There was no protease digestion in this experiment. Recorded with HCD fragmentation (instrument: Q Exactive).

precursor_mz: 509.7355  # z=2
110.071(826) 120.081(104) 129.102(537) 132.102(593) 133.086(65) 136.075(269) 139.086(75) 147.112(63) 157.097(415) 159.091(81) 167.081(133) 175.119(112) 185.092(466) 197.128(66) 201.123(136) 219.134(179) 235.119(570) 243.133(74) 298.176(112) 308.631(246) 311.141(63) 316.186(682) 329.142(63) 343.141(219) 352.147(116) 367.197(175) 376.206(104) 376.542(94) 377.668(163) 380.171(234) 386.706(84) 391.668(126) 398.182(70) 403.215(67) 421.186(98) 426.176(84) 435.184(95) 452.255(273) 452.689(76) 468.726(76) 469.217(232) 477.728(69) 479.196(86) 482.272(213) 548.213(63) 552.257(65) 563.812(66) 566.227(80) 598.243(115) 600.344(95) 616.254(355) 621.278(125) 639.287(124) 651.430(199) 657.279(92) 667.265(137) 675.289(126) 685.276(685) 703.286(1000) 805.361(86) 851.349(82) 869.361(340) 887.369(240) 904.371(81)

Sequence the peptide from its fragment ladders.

The precursor at m/z 509.7355, charge 2+, has a neutral mass of 1017.456 Da.

The y-ion series, read from the C-terminus, with a start of 19.018 (water plus a proton):
y1 132.102: +113.084 = L/I
y2 219.134: +87.032 = S
y3 316.186: +97.052 = P
y4 403.215: +87.029 = S
The whole peptide (MH+) lies 615.25 above the last y ion, matching an unassigned stretch

Starting from a proton (1.007), the b series reads from the N-terminus:
b2 235.119: +234.112 = a gap that may be A + Y, or F + S, or H + P (this step gives no order)
b3 398.182: +163.063 = Y
b4 469.217: +71.035 = A
b5 616.254: +147.037 = M(+15.99)
b6 703.286: +87.032 = S
b8 887.369: +184.083 = a gap that may be P + S (this step gives no order)
Last b -> MH+ - H2O (whole peptide): 113.08 = L/I

So far the sequence reads {234.112}YAM[Oxidation]SPSL, with masses in place of the unread parts. I and L are not distinguished.

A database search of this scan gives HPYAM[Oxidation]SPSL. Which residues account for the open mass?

234.112: HP, 234.112 by calculation
The whole peptide comes to 1017.459 Da, against 1017.456 measured.

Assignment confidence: 99%
Ion assignments:
703.286	b6+
110.071	immonium H
685.276	b6-H2O+
316.186	y3+
132.102	y1+
235.119	b2+
185.092	internal SP
157.097	internal SP-CO
616.254	b5+
869.361	b8-H2O+
136.075	immonium Y
308.631	b5++
887.369	b8+
380.171	b3-H2O+
469.217	b4+
343.141	b6-H2O++
219.134	y2+
201.123	y2-H2O+
167.081	internal SP-H2O
391.668	b7-H2O++
675.289	a6+
639.287	b6-CH4SO+
352.147	b6++
598.243	b5-H2O+
298.176	y3-H2O+
435.184	b8-H2O++
479.196	internal PYAM[Oxidation]
566.227	internal PYAM[Oxidation]S
398.182	b3+
403.215	y4+
552.257	b5-CH4SO+